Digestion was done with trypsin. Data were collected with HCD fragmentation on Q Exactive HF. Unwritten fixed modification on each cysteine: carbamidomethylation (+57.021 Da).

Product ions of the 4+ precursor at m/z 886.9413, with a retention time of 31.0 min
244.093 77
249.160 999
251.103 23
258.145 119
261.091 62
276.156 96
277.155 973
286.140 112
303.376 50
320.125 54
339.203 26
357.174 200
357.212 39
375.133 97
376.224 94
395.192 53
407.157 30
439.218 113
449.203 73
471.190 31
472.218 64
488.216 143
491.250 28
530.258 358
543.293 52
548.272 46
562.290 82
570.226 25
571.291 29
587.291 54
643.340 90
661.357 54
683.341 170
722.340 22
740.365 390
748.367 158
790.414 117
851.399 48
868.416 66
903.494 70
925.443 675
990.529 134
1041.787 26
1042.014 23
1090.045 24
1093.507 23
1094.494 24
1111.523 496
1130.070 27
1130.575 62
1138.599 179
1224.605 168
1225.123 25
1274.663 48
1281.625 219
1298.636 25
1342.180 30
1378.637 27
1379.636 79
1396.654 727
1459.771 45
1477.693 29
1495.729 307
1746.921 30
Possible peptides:
#1 LNEMIVYSFGDPSNNFKEGKNGLSIFLPNGDK | 90%
Mods: none
Theoretical neutral mass: 3543.7344 Da
Precursor error: +0.5 ppm
Observed mass: 3543.736 Da
Order not fixed by the main ion series: L1-E3, I5-F9, G10-D11, S13-E18, G19-K20, N21-L23, P28-K32
Peak labels:
y5: 530.258
b3: 357.174
y21(2+): 1138.599
b6-NH3: 683.341
y23(2+): 1224.605
b4: 488.216
y9: 990.529
int. GLS: 258.145
y7: 790.414
int. NEM: 375.133
int. IVY: 376.224
y6: 643.340
y8: 903.494
y21-NH3(2+) 13C: 1130.575
int. FGD: 320.125
y10-H2O(2+): 543.293
y12: 1274.663
y14: 1459.771
b4-NH3: 471.190
int. SFGD: 407.157
y21-NH3(2+): 1130.070
y20(2+): 1090.045